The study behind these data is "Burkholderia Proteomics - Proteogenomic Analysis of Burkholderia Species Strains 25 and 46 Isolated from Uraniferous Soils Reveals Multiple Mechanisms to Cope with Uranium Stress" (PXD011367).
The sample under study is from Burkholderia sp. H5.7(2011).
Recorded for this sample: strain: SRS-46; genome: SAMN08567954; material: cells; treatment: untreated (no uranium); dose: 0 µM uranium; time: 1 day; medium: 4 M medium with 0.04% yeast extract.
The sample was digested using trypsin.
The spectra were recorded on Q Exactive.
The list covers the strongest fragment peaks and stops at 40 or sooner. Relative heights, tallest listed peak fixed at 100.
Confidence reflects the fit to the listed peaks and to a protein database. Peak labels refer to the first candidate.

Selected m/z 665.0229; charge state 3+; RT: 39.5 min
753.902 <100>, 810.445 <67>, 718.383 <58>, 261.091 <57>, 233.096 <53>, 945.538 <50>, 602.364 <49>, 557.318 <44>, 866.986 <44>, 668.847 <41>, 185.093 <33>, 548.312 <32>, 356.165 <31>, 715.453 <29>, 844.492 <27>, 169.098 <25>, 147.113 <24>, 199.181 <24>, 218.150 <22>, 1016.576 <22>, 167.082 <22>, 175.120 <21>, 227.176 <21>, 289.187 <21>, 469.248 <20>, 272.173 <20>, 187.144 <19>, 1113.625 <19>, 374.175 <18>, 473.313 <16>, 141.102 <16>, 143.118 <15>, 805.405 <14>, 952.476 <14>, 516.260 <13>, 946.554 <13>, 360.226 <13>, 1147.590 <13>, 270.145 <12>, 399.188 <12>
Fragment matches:
147.113: y1
218.150: y2
289.187: y3
360.226: y4
473.313: y5
668.847: y12 2+
718.383: y13 2+
753.902: y14 2+
810.445: y15 2+
866.986: y16 2+
261.091: b2
374.175: b3
356.165: b3-H2O
469.248: b4-H2O
233.096: a2
199.181: int LL-CO
227.176: int LL
Top hit: EMLLAVGDRYEKDIAAAK
Match confidence: 99%
Modifications: none; Elemental formula: C87H145N23O28S; Theoretical neutral mass: 1992.0350 Da; Precursor mass error: +5.9 ppm; Matched intensity: 54%; Cleavages seen: 10 of 17; Residues whose order the peaks leave open: E1-M2, G7-D13